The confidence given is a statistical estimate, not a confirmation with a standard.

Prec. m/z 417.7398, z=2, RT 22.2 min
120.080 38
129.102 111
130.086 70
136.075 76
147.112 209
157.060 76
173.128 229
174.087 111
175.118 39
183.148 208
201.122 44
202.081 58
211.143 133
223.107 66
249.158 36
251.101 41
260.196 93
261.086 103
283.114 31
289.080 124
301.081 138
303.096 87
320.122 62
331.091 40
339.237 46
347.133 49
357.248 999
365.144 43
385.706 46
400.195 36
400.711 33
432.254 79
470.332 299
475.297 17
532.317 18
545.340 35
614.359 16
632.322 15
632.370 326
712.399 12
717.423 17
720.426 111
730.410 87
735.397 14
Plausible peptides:
- NSYIPIK (confident, 99%)
Elemental formula: C39H63N9O11 | Theoretical neutral mass: 833.4647 Da | Precursor error: +0.4 ppm | Matched intensity: 60% | Bond coverage: 6 of 6 | Order taken from the database: none
Labelled peaks:
  129.102 y1-H2O+
  130.086 y1-NH3+
  136.075 imm. Y
  147.112 y1+
  174.087 a2+
  183.148 internal IP-CO
  202.081 b2+
  211.143 internal IP
  223.107 internal SY-CO
  251.101 internal SY
  260.196 y2+
  339.237 y3-H2O+
  347.133 b3-H2O+
  357.248 y3+
  365.144 b3+
  470.332 y4+
  720.426 y6+

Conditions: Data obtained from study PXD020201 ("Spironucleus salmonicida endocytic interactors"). The biological material was derived from Spironucleus salmonicida. Proteins were proteolysed with trypsin. Which instrument? Orbitrap Fusion Lumos.